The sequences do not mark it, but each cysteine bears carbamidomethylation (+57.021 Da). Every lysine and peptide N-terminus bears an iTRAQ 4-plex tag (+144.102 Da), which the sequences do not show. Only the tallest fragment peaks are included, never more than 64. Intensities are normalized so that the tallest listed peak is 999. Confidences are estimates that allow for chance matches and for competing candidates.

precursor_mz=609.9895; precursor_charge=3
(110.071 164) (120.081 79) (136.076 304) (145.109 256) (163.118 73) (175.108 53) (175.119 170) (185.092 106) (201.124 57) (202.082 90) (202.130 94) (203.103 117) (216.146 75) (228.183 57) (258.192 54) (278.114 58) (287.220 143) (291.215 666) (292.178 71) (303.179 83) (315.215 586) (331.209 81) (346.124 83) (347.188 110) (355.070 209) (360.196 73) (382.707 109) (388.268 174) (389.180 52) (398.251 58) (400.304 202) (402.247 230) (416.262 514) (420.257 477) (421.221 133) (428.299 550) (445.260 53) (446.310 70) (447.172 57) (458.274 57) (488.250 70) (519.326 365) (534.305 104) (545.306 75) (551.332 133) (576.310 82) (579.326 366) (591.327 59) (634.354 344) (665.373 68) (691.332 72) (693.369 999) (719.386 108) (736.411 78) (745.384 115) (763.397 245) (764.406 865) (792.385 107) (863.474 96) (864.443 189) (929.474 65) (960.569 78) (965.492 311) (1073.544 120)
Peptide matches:
1. ASLYNAVTTEDVEK: 99%
PTMs: only the fixed ones
Chemical formula: C74[13C]6H130N18[15N]2O28
Calculated monoisotopic mass: 1826.9505 Da
Mass error: -2.1 ppm
Matched intensity: 64%
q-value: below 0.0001
Organism: Mus musculus
Precursor neutral mass: 1826.947 Da
Order not fixed by the main ion series: none
Explained peaks:
Imm-Y	136.076
whole tag	145.109
internal TT-CO	175.108
internal TT-H2O	185.092
internal SL	201.124
internal TT	203.103
b1	216.146
internal YN	278.114
y1	291.215
b2	303.179
internal TED	346.124
a3	388.268
b3-H2O	398.251
y2-H2O	402.247
b3	416.262
y2	420.257
internal TTED	447.172
y3	519.326
a4	551.332
b4	579.326
y4	634.354
a5	665.373
b5	693.369
a6	736.411
y5-H2O	745.384
y5	763.397
b6	764.406
b7	863.474
y6	864.443
y7	965.492

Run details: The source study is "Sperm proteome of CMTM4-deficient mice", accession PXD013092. Sample: Mus musculus. Sample conditions: material: sperm; itraq mix: Cmtm4 knockout and wild type. Cleavage enzyme: trypsin. For these measurements the instrument was Q Exactive.